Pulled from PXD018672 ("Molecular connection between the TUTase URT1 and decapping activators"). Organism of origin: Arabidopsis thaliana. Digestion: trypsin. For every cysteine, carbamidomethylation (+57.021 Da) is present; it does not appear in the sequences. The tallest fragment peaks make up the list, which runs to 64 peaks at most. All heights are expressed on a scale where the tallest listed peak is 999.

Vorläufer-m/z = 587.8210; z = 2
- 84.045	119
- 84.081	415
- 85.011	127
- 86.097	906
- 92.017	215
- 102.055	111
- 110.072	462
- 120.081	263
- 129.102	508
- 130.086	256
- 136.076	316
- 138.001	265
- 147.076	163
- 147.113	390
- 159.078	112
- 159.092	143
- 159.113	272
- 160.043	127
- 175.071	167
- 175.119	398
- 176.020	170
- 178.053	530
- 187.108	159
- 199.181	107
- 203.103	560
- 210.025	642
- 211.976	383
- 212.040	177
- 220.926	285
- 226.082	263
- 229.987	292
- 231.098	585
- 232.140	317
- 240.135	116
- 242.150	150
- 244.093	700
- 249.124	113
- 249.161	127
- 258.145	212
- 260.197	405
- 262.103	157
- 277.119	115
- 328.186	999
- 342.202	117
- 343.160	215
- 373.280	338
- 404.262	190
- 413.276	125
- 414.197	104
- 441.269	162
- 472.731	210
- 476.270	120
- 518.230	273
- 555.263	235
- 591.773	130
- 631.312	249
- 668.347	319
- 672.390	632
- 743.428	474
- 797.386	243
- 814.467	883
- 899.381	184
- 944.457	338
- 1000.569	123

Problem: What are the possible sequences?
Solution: SSSVAAPVTVEK 99%

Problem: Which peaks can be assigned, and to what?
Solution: 147.113: y1 +K, 476.270: y4 +TVE, 672.390: y6 +PV, 743.428: y7 +A, 814.467: y8 +A, 1000.569: y10 +SV, 175.071: b2 +SS, 262.103: b3 +S, 129.102: y1-18, 130.086: y1-17, 258.145: y2-18, 328.186: y6-17(2+), 244.093: b3-18, 343.160: b4-18, 414.197: b5-18, 147.076: a2, 240.135: AAP internal, 242.150: VAA internal, 84.045: imm(E-18), 84.081: imm(K-17), 102.055: imm(E)

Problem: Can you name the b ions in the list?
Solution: b2 and b3.

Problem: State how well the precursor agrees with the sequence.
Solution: The calculated m/z is 587.8193, so the error is +2.8 ppm.

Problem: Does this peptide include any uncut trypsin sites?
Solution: There are none.

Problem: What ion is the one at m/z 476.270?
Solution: m/z 476.270, ion y4, the last 4 residues (TVEK), charge 1+.